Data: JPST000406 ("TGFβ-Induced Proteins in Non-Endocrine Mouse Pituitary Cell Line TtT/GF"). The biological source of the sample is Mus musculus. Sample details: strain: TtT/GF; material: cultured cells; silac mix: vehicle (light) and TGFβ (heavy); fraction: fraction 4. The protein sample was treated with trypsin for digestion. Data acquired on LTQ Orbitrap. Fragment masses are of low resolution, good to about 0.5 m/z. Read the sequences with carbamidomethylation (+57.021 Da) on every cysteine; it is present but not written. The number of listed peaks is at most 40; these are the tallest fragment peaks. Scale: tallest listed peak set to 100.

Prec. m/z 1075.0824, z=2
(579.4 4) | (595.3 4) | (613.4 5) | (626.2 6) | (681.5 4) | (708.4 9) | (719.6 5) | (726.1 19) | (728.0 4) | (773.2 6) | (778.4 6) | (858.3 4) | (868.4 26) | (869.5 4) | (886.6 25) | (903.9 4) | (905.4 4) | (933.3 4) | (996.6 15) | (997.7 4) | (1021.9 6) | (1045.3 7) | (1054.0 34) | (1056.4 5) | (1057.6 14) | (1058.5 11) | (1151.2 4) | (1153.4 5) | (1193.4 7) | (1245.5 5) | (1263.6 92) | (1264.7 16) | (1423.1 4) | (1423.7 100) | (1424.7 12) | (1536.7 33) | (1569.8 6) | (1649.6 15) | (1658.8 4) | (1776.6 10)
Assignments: 778.4 is y(6), 996.6 is y(8) +SM, 1263.6 is y(11) +PVA, 1423.7 is y(12) +C, 1536.7 is y(13) +L, 1649.6 is y(14) +L, 613.4 is b(6), 726.1 is b(7) +L, 886.6 is b(8) +C, 1153.4 is b(11) +PVA, 1776.6 is b(16), 1245.5 is y(11)-H2O, 595.3 is b(6)-H2O, 708.4 is b(7)-H2O, 868.4 is b(8)-H2O, 858.3 is a(8), 869.5 is b(8)-H2O M+1, 997.7 is y(8) M+1, 1264.7 is y(11) M+1, 1424.7 is y(12) M+1
Match: VLESALLCPVASMEYILLK
Reliability: 90%
Formula: C98H165N21O28S2 | Intensity explained: 74% | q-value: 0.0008 | Source protein: HEAT repeat-containing protein 3 (Heatr3, Q8BQM4) | Position in protein: 231-249 | Observed mass: 2148.150 Da | Residues whose order the peaks leave open: V1-A5, P9-A11, S12-M13, E14-I16, L17-K19